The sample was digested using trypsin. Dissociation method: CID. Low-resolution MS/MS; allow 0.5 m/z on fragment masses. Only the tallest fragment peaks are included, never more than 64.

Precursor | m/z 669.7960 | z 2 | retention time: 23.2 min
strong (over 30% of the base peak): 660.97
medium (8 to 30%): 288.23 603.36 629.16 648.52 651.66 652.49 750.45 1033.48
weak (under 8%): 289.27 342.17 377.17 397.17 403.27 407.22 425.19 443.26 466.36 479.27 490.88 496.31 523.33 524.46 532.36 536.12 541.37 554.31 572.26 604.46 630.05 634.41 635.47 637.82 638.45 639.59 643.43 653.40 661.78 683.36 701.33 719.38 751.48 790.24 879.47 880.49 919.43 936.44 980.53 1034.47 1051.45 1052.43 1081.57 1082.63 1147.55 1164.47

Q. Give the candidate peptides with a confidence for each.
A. QETTEM[Oxidation]AEDIR
Probability correct: 0.99

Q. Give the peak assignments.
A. 660.97 (precursor-H2O++), 750.45 (y6), 288.23 (y2), 1033.48 (b9-H2O), 603.36 (y5), 879.47 (y7), 541.37 (y9++), 403.27 (y3), 532.36 (y4), 1081.57 (y9), 1051.45 (b9), 980.53 (y8), 719.38 (b6-NH3), 919.43 (b8-NH3), 490.88 (y8++), 751.48 (y6 isotope), 604.46 (y5 isotope), 880.49 (y7 isotope), 1082.63 (y9 isotope), 1052.43 (b9 isotope), 936.44 (b8)

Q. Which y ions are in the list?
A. y2, y3, y4, y5, y6, y7, y8 and y9.